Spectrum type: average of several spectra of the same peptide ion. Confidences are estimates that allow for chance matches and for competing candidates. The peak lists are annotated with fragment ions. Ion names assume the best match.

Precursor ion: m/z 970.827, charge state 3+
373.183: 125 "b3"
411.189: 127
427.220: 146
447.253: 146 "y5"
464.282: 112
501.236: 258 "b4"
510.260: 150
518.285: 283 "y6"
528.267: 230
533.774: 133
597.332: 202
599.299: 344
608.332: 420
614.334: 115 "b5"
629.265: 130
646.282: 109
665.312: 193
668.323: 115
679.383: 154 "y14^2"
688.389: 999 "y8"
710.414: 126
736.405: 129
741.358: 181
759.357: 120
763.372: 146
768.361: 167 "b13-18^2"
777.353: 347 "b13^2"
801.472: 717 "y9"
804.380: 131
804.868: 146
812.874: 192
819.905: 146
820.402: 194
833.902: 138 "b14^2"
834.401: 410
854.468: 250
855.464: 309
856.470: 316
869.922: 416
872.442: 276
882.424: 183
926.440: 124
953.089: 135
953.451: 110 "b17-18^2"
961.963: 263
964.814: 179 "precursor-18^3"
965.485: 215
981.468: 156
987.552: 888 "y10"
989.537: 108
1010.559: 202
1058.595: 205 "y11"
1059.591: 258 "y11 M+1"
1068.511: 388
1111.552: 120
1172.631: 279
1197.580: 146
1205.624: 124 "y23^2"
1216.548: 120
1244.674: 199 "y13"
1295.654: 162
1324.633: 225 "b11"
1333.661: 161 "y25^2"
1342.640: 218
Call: IMQQIDEDHTLTQLAN(deam)AWLGIAVGGSK
ID confidence: medium, 70%
Runners-up: IMQQIDEDHTLTQ(deam)LANAWLGIAVGGSK - very low, 25%

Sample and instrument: Organism(s): Zea mays. Fragmentation | CID.